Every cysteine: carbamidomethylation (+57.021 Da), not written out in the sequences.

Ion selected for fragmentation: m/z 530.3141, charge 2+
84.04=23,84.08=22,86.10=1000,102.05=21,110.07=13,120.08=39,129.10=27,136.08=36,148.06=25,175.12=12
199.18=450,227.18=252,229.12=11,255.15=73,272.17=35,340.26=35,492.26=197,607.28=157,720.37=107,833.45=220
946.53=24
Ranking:
* IILIDGYPR: 0.99
PTMs: none | Chemical formula: C50H82N12O13 | Error: +1.1 ppm | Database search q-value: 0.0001 | Protein: Adenylate kinase (adk, P56104) | Precursor neutral mass: 1058.614 Da | Residues whose order the peaks leave open: G6-Y7
Fragment assignments:
86.10: immonium L/I
136.08: immonium Y
175.12: y1+
199.18: a2+
227.18: b2+
229.12: ID internal
255.15: y2-NH3+
272.17: y2+
340.26: b3+
492.26: y4+
607.28: y5+
720.37: y6+
833.45: y7+
946.53: y8+

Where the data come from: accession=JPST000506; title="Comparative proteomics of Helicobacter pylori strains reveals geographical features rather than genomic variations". Experimental condition: organism: Helicobacter pylori. Protease: trypsin.